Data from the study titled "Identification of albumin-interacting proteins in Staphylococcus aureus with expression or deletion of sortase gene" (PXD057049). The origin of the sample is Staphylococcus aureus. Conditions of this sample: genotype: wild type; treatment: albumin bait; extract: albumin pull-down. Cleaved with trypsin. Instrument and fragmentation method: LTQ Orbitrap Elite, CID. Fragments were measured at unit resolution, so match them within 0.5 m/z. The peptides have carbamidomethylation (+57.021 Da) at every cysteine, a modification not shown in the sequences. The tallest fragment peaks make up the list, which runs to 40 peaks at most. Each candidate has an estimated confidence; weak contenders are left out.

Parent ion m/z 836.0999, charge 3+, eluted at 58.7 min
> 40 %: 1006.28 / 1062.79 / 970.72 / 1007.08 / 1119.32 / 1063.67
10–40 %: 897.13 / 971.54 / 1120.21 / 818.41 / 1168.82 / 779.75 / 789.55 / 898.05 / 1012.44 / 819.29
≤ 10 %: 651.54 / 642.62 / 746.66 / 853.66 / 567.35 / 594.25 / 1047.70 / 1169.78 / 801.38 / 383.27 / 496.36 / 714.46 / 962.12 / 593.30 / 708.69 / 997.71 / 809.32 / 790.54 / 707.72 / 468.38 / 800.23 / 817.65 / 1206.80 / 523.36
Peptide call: GLVLIAFSQYLQQCPFDE[+14.0157]HVK (45%); else GLVLIAFSQYLQQCPFD[+14.0157]EHVK (20%)
Positional isomers that this scan does not fully resolve.
Observed mass: 2505.278 Da
Ions assigned, assuming the first:
* 1006.28 = y_16^2
* 1062.79 = y_17^2 or b_18^2
* 970.72 = y_15^2
* 1119.32 = y_18^2
* 897.13 = y_14^2
* 1168.82 = y_19^2
* 779.75 = y_19^3
* 789.55 = y_12^2
* 651.54 = y_10^2
* 642.62 = y_10-H2O^2 or y_10-NH3^2
* 746.66 = y_18^3
* 853.66 = y_13^2
* 567.35 = b_6
* 594.25 = b_11-H2O^2
* 801.38 = b_8
* 496.36 = b_5
* 714.46 = b_7
* 707.72 = y_11^2
* 468.38 = a_5
* 523.36 = y_8^2